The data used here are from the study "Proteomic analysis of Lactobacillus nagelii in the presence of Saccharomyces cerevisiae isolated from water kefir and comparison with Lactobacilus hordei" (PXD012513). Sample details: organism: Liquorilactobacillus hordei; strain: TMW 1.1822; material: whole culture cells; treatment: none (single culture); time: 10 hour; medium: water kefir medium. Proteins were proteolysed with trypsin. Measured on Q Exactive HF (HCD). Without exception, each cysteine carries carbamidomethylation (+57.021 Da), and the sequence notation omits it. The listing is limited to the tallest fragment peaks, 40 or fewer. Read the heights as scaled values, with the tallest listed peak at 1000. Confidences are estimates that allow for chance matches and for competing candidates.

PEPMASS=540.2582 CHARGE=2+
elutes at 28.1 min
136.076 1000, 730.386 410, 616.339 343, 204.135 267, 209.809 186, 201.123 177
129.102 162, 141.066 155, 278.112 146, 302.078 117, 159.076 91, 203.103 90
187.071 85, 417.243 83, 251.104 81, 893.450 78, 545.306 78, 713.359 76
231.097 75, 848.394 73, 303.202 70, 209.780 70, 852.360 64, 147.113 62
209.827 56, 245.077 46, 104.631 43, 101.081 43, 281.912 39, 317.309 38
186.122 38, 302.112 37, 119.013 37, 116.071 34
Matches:
1) ADYNAQNVGK (99%)
Molecular formula: C45H70N14O17; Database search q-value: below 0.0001; Protein match: Peptide-binding protein (BSQ49_05390, A0A3S6QP48); Position in protein: 350-359; Taxon: Liquorilactobacillus hordei
Explained peaks:
y1 +K 147.113
y2 +G 204.135
y3 +V 303.202
y4 +N 417.243
y5 +Q 545.306
y6 +A 616.339
y7 +N 730.386
y8 +Y 893.450
b2 +AD 187.071
y1-H2O 129.102
y2-H2O 186.122
y7-NH3 713.359
a2 159.076
internal-YN 278.112
imm Y 136.076